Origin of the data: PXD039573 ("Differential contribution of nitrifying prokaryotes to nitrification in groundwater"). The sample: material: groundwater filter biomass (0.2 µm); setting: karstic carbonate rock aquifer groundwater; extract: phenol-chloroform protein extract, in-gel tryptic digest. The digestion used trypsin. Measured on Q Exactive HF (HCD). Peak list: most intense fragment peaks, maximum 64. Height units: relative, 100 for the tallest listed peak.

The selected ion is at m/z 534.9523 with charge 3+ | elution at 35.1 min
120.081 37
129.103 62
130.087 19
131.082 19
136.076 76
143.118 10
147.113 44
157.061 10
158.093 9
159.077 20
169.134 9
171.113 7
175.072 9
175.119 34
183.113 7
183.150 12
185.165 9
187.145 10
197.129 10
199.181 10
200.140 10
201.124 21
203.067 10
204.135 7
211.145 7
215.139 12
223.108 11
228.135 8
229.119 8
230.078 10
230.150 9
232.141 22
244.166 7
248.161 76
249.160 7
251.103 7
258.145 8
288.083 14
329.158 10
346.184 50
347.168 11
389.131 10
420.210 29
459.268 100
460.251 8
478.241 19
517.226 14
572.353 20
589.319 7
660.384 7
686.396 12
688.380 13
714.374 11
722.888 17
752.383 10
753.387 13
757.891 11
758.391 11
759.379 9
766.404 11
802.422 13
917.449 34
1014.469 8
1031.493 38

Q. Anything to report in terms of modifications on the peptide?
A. No, there is none to report.

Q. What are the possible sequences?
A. {"ASYRPLNDNIINGR": "99%"}

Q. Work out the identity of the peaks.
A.
131.082 → a2
136.076 → Imm-Y
158.093 → y1-NH3
159.077 → b2
175.119 → y1
183.150 → int. PL-CO
200.140 → int. LN-CO
211.145 → int. PL
223.108 → int. SY-CO
228.135 → int. LN
230.078 → int. ND
232.141 → y2
251.103 → int. SY
329.158 → y3-NH3
346.184 → y3
459.268 → y4
478.241 → b4
572.353 → y5
660.384 → a6
686.396 → y6
688.380 → b6
714.374 → y12-NH3²⁺
722.888 → y12²⁺
757.891 → y13-NH3²⁺
758.391 → y13-NH3²⁺ iso1
766.404 → y13²⁺
802.422 → b7
917.449 → b8
1014.469 → b9-NH3
1031.493 → b9

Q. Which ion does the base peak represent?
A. For m/z 459.268, the assignment is y4: the last 4 residues (INGR), charge 1+.

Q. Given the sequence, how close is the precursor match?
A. From the calculated m/z, 534.9497, an error of +4.8 ppm follows.